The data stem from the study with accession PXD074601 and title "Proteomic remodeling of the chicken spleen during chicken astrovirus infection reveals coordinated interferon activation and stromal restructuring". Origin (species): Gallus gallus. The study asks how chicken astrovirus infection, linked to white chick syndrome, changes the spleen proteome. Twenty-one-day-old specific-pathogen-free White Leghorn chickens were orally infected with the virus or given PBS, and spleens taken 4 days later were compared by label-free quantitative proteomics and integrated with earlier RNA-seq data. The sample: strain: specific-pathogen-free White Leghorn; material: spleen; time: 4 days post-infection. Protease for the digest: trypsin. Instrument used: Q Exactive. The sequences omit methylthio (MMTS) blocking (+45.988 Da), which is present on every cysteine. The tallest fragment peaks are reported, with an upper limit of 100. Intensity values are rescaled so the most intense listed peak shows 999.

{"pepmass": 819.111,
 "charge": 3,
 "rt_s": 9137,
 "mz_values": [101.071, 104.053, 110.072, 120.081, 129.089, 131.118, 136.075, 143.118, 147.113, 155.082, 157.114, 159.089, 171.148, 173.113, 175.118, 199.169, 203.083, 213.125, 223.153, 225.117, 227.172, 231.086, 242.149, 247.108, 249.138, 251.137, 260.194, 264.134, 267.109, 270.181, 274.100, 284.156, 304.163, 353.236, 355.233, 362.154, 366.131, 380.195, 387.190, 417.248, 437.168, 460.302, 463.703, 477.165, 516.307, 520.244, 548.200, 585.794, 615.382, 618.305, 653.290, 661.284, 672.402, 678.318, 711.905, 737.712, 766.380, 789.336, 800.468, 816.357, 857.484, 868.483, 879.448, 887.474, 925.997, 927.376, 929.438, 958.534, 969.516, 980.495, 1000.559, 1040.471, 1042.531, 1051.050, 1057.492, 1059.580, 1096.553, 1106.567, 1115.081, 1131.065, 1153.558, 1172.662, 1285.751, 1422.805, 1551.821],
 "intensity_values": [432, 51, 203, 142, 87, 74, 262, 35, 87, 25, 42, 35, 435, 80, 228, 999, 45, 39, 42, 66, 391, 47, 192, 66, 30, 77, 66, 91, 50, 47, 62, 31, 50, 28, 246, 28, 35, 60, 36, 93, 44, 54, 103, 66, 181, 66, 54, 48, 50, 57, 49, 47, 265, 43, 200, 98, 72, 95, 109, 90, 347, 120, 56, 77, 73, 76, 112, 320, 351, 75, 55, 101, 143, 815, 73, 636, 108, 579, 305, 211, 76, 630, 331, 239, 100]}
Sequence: ILQYSDALEHLLTTGQGVVLER
Certainty: 0.99
Molecular formula: C109H179N29O35
Calculated mass: 2454.3118 Da
Matched intensity: 64%
Cleavages seen: 19 of 21
Stretches of unproven order: A7-L8
Peak labels:
* 101.071 = imm(Q)
* 110.072 = imm(H)
* 136.075 = imm(Y)
* 175.118 = y1
* 227.172 = b2
* 242.149 = LQ internal
* 267.109 = EH internal
* 304.163 = y2
* 355.233 = b3
* 366.131 = YSD internal
* 380.195 = LEH internal
* 387.190 = SDAL internal
* 417.248 = y3
* 437.168 = YSDA internal
* 516.307 = y4
* 585.794 = b10^2
* 615.382 = y5
* 672.402 = y6
* 711.905 = y13^2
* 800.468 = y7
* 857.484 = y8
* 868.483 = y16^2
* 925.997 = y17^2
* 958.534 = y9
* 969.516 = y18^2
* 1042.531 = y19-NH3^2
* 1051.050 = y19^2
* 1059.580 = y10
* 1106.567 = y20-NH3^2
* 1115.081 = y20^2
* 1153.558 = b10-NH3
* 1172.662 = y11
* 1285.751 = y12
* 1422.805 = y13
* 1551.821 = y14